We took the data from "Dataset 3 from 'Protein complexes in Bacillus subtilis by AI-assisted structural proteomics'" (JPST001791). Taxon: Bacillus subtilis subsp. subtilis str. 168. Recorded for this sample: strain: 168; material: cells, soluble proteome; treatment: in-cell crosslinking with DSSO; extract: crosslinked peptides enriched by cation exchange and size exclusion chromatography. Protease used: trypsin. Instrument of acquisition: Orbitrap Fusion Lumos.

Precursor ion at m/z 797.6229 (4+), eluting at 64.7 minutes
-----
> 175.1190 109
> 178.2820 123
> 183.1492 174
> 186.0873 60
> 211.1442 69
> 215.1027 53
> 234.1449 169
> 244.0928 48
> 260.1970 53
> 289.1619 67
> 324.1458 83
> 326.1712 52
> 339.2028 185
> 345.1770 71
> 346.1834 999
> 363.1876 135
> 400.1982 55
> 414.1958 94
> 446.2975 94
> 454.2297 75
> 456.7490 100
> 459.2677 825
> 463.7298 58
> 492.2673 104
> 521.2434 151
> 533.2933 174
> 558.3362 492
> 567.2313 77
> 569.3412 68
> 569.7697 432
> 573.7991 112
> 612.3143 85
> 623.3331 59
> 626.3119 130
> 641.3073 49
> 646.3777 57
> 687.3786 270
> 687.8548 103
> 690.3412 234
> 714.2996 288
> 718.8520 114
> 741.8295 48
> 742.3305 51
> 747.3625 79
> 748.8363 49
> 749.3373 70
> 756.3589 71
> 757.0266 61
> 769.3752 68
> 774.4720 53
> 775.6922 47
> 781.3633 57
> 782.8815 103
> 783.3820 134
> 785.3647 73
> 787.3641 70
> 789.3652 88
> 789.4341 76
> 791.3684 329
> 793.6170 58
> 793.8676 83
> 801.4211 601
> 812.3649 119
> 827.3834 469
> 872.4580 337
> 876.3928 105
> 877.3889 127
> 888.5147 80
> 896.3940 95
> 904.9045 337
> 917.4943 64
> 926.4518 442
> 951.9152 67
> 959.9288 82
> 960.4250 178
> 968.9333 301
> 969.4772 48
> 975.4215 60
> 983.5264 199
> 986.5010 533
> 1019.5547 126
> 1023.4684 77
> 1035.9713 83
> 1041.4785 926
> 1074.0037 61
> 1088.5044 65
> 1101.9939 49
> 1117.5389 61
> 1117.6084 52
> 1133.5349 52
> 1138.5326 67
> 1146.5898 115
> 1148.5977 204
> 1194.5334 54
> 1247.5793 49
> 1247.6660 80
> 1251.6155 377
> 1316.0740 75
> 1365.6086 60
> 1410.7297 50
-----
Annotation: 346.1834 is y3; 1041.4785 is b8; 459.2677 is y4; 801.4211 is y7; 986.5010 is y9; 558.3362 is y5; 827.3834 is b6; 926.4518 is b7; 569.7697 is b9^2; 1251.6155 is b10; 872.4580 is y8; 904.9045 is y18^2; 968.9333 is y19^2; 714.2996 is b5; 687.3786 is y6; 690.3412 is b11^2; 339.2028 is int(PIQ); 960.4250 is y19-NH3^2; 183.1492 is int(PI-CO); 521.2434 is b8^2; 783.3820 is b14^2 M+1; 626.3119 is b10^2; 812.3649 is y15^2; 718.8520 is b12^2; 175.1190 is y1; 876.3928 is y17^2; 782.8815 is b14^2; 896.3940 is y18-NH3^2; 414.1958 is b6^2; 324.1458 is b2; 959.9288 is y19-H2O^2; 747.3625 is b13^2; 1023.4684 is b8-H2O; 567.2313 is b4; 454.2297 is int(DPIQ); 211.1442 is int(PI); 1138.5326 is b9; 289.1619 is y2; 1074.0037 is y21^2; 186.0873 is int(QG); 463.7298 is b7^2; 215.1027 is int(VD); 1133.5349 is y10; 326.1712 is int(DPI); 1247.5793 is y11; 969.4772 is y9-NH3; 244.0928 is int(DQ)
Best match: WHDQFIVDPIQGGAGTSMNM(ox)NANEVIGNR
Match confidence: 50%
Close rivals: WHDQFIVDPIQGGAGTSM(ox)NMNANEVIGNR, probability 45%
The doubt is over which residue is modified.
Protein match: Aspartate ammonia-lyase (ansB, P26899)
Neutral mass: 3186.462 Da